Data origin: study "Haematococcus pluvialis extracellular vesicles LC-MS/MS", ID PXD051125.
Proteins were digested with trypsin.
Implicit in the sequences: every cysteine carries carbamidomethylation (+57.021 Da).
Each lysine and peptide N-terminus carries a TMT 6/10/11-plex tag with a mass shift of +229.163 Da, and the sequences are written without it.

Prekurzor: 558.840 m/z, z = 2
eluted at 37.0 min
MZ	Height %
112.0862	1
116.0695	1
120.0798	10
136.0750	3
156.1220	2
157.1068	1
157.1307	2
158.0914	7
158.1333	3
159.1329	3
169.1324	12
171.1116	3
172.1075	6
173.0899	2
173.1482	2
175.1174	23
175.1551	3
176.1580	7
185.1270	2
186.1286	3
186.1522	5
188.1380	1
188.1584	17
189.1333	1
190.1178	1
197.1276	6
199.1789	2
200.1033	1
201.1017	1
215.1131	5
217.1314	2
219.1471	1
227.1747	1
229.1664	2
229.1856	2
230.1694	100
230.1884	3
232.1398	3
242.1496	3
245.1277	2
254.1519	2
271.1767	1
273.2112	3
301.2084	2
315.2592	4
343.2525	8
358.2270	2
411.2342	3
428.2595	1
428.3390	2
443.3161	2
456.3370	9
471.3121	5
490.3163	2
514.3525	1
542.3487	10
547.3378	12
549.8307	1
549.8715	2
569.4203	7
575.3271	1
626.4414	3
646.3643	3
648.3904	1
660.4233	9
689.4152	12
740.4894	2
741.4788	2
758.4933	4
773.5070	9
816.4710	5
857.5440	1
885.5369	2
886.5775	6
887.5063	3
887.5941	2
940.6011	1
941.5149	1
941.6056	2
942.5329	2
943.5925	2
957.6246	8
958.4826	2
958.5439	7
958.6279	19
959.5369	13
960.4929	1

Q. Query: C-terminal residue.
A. It is arginine (R).

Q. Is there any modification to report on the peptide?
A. The answer is no.

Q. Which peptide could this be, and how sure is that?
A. AGLAFPVGR (99%)

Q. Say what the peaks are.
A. 112.0862 (imm. R-NH3); 120.0798 (imm. F); 157.1068 (y1-H2O); 158.0914 (y1-NH3); 175.1174 (y1); 215.1131 (y2-NH3); 230.1694 (cleaved tag); 232.1398 (y2); 242.1496 (int GLA); 273.2112 (a1); 301.2084 (b1); 358.2270 (b2); 411.2342 (y4-NH3); 428.2595 (y4); 443.3161 (a3); 471.3121 (b3); 514.3525 (a4); 542.3487 (b4); 549.8307 (precursor-H2O²⁺); 575.3271 (y5); 646.3643 (y6); 689.4152 (b5); 816.4710 (y8); 857.5440 (a7); 885.5369 (b7)

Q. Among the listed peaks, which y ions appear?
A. y1, y2, y4, y5, y6 and y8.